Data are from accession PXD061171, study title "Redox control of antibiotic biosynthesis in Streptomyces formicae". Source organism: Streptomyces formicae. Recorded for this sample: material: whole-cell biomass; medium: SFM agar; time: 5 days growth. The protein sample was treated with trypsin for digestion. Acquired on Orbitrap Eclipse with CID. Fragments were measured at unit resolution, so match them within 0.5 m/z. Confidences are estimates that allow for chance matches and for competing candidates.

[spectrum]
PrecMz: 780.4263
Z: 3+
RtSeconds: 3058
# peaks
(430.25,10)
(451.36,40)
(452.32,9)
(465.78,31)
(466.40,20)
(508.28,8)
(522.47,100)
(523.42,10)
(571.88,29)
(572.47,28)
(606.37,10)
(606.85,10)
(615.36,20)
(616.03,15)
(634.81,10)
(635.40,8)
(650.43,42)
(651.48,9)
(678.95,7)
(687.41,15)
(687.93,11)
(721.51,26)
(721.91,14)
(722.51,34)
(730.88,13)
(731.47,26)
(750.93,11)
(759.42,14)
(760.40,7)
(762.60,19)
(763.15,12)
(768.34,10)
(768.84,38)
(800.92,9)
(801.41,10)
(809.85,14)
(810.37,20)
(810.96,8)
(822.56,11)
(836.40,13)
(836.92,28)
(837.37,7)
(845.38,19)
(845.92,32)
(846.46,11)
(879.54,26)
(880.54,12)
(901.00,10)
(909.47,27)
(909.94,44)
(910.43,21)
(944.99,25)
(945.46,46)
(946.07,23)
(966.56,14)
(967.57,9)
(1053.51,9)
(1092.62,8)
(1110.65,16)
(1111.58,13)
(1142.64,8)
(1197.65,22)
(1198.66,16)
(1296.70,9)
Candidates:
  (+304.21)-TMGHAGAIVSGSSGTAQAK(+304.21) [high, 99%]
PTMs: a TMTpro tag on the N-terminus and a TMTpro tag on K19
Theoretical neutral mass: 2338.2560 Da
Precursor mass error: +0.4 ppm
Explained intensity: 60%
Bonds covered: 14 of 18
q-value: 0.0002
Source protein: Succinate--CoA ligase [ADP-forming] subunit alpha (sucD, A0A291QEC2)
Organism: Streptomyces formicae
Observed mass: 2338.257 Da
Peak labels: 430.25 = b6²⁺ | 451.36 = y1 | 452.32 = y1 M+1 | 465.78 = b7²⁺ | 522.47 = y2 | 523.42 = y2 M+1 | 571.88 = b9²⁺ | 606.37 = b10-H2O²⁺ | 615.36 = b10²⁺ | 650.43 = y3 | 651.48 = y3 M+1 | 687.41 = b12²⁺ | 721.51 = y4 | 721.91 = b13-H2O²⁺ | 730.88 = b13²⁺ | 731.47 = b4 | 759.42 = b14²⁺ | 800.92 = b15-H2O²⁺ | 809.85 = b15²⁺ | 822.56 = y5 | 845.92 = b16²⁺ | 879.54 = y6 | 880.54 = y6 M+1 | 909.94 = b17²⁺ | 945.46 = b18²⁺ | 966.56 = y7 | 1053.51 = y8 | 1092.62 = y9-H2O | 1110.65 = y9 | 1111.58 = y9 M+1 | 1142.64 = b9 | 1197.65 = y10 | 1198.66 = y10 M+1 | 1296.70 = y11